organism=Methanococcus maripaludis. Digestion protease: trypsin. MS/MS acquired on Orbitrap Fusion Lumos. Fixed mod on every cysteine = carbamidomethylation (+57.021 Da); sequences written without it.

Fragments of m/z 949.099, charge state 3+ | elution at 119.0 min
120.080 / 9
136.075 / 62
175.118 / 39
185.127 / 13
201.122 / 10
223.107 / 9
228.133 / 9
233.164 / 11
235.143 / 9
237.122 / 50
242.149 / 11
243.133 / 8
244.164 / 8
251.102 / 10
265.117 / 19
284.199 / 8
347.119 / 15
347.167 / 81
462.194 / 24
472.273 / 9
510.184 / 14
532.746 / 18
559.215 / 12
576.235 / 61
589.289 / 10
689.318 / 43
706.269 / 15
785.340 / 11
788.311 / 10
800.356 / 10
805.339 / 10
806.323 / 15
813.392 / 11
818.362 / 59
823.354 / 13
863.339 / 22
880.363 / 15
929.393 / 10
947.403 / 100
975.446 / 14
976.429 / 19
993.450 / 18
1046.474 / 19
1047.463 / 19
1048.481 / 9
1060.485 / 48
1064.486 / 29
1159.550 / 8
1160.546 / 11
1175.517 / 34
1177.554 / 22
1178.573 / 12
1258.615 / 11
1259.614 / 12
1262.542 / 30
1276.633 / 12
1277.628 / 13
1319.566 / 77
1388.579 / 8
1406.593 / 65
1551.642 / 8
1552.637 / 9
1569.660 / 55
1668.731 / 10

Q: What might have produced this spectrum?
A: TYEDNTVGIALVYSGSDIEEINDGDR
Reliability: 99%

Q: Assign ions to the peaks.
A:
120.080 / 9 [n/a]
136.075 / 62 [Y immonium]
175.118 / 39 [y(1)+]
185.127 / 13 [int. IA]
201.122 / 10 [int. TV]
223.107 / 9 [int. YS-CO]
228.133 / 9 [int. IN]
233.164 / 11 [n/a]
235.143 / 9 [n/a]
237.122 / 50 [a(2)+]
242.149 / 11 [int. GIA]
243.133 / 8 [int. IE]
244.164 / 8 [n/a]
251.102 / 10 [int. YS]
265.117 / 19 [b(2)+]
284.199 / 8 [n/a]
347.119 / 15 [int. SGSD]
347.167 / 81 [y(3)+]
462.194 / 24 [y(4)+]
472.273 / 9 [n/a]
510.184 / 14 [n/a]
532.746 / 18 [n/a]
559.215 / 12 [y(5)-NH3+]
576.235 / 61 [y(5)+]
589.289 / 10 [n/a]
689.318 / 43 [y(6)+]
706.269 / 15 [b(6)-H2O+]
785.340 / 11 [y(14)++]
788.311 / 10 [n/a]
800.356 / 10 [y(7)-H2O+]
805.339 / 10 [b(7)-H2O+]
806.323 / 15 [b(7)-NH3+]
813.392 / 11 [n/a]
818.362 / 59 [y(7)+]
823.354 / 13 [b(7)+]
863.339 / 22 [b(8)-NH3+]
880.363 / 15 [b(8)+]
929.393 / 10 [y(8)-H2O+]
947.403 / 100 [y(8)+]
975.446 / 14 [b(9)-H2O+]
976.429 / 19 [b(9)-NH3+]
993.450 / 18 [b(9)+]
1046.474 / 19 [b(10)-H2O+]
1047.463 / 19 [b(10)-NH3+]
1048.481 / 9 [n/a]
1060.485 / 48 [y(9)+]
1064.486 / 29 [b(10)+]
1159.550 / 8 [b(11)-H2O+]
1160.546 / 11 [b(11)-NH3+]
1175.517 / 34 [y(10)+]
1177.554 / 22 [b(11)+]
1178.573 / 12 [n/a]
1258.615 / 11 [b(12)-H2O+]
1259.614 / 12 [b(12)-NH3+]
1262.542 / 30 [y(11)+]
1276.633 / 12 [b(12)+]
1277.628 / 13 [b(12)+ isotope]
1319.566 / 77 [y(12)+]
1388.579 / 8 [y(13)-H2O+]
1406.593 / 65 [y(13)+]
1551.642 / 8 [y(14)-H2O+]
1552.637 / 9 [y(14)-NH3+]
1569.660 / 55 [y(14)+]
1668.731 / 10 [y(15)+]

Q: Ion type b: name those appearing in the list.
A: b2, b7, b8, b9, b10, b11 and b12.

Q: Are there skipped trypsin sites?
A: Zero.